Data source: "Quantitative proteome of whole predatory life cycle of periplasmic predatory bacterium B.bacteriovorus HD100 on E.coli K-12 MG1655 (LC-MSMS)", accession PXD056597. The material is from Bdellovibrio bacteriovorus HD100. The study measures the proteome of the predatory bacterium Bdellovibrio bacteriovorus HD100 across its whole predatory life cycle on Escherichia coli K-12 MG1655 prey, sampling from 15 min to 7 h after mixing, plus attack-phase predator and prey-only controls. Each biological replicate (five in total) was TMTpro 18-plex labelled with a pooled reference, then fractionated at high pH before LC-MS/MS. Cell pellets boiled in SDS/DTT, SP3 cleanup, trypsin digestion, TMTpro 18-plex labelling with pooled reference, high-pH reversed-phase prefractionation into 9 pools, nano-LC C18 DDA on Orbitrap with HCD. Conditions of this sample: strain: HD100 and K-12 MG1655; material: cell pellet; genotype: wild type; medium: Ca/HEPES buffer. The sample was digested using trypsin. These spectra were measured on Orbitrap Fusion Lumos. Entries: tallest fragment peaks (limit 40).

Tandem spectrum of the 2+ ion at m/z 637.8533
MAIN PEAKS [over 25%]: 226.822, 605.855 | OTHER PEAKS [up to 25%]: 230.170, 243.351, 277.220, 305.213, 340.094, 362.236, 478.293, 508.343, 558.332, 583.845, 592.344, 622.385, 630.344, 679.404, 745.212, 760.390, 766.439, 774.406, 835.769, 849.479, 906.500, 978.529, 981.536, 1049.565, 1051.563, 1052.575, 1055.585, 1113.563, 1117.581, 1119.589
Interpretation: (tmtpro)-GM(ox)SGGGGK(tmtpro)
Confidence in the match: 90%
Chemical formula: C40[13C]14H93N11[15N]4O17S | Error: -2.0 ppm | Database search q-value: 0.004 | From protein: Adventurous gliding motility protein V (aglV, Q6MRB0) | Species: Bdellovibrio bacteriovorus | Precursor neutral mass: 1273.692 Da | Residues the ladder does not order: G7-K8
Assignments: 508.343 y2; 622.385 y4; 679.404 y5; 766.439 y6; 362.236 b1; 849.479 y7-CH4SO; 760.390 b7-CH4SO; 605.855 prec-CH4SO 2+; 305.213 whole tag